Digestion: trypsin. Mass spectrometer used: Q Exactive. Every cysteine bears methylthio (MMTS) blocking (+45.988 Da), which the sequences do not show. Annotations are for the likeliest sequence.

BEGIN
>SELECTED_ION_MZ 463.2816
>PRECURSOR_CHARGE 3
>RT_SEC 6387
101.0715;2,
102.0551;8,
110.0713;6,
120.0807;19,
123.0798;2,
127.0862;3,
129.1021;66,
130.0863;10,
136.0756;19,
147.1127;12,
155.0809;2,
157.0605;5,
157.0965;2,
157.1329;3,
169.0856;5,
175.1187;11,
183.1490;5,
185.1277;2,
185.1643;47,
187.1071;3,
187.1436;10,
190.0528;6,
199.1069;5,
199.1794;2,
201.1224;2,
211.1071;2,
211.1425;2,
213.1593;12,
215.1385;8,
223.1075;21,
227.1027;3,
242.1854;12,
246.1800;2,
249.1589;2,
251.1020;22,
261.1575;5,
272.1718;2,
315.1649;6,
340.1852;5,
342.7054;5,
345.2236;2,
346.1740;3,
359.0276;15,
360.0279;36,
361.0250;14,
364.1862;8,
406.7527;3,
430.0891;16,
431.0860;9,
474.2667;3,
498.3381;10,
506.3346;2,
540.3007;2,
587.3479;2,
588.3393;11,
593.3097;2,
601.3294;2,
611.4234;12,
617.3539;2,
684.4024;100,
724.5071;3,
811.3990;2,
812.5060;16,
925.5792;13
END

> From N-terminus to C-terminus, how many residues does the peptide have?
12 residues long.

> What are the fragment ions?
102.0551 = immonium E, 136.0756 = immonium Y, 175.1187 = y1, 185.1643 = a2, 213.1593 = b2, 340.1852 = internal PLE, 342.7054 = y6 2+, 345.2236 = y3, 346.1740 = internal LSY-H2O, 364.1862 = internal LSY, 406.7527 = y7 2+, 474.2667 = y4, 587.3479 = y5, 588.3393 = y10 2+, 684.4024 = y6, 925.5792 = y8

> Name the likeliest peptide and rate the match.
VLSYLKPLEVAR, probability 99%

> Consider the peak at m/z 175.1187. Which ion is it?
m/z 175.1187 represents y1, namely the last residue (R), charge 1+.

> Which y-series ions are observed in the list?
y1, y3, y4, y5, y6, y7, y8 and y10.

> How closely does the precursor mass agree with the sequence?
The error is -0.4 ppm, given a calculated m/z of 463.2818.

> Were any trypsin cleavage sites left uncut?
The peptide contains none.